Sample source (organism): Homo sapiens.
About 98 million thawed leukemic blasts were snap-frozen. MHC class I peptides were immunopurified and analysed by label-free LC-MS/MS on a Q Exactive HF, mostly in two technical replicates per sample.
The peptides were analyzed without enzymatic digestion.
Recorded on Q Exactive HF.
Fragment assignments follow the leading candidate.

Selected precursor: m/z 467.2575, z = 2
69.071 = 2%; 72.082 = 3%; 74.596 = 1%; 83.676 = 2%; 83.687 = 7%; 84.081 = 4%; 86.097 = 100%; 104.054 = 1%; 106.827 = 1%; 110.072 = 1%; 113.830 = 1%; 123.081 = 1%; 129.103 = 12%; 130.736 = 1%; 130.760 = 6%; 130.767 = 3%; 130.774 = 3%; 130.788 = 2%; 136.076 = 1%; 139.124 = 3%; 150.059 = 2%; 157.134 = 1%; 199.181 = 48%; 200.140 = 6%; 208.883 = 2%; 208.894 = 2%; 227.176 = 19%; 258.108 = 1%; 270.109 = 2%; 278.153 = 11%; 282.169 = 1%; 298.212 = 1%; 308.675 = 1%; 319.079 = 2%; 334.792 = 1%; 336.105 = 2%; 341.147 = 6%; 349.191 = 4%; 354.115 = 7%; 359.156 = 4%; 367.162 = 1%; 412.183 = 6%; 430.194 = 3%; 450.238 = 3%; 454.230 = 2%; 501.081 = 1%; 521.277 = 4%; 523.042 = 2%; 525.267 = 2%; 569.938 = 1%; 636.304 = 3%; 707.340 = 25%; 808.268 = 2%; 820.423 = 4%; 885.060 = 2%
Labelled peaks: imm(L/I) 86.097; a2 199.181; y7 707.340; b2 227.176; y2 278.153; int AK 200.140; y5 521.277; y8 820.423; y3 349.191; imm(K-NH3) 84.081; int ADAT 359.156; y6 636.304; y4 450.238; y1 150.059; int ADA 258.108; b3 298.212; imm(M) 104.054
Top candidate: ILADATAKM
Match probability: 0.99
Precursor error: +0.4 ppm | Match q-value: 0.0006 | Source protein: Talin-1 (TLN1, Q9Y490) | Protein's organism: Homo sapiens | Precursor neutral mass: 932.500 Da | Residues the ladder does not order: none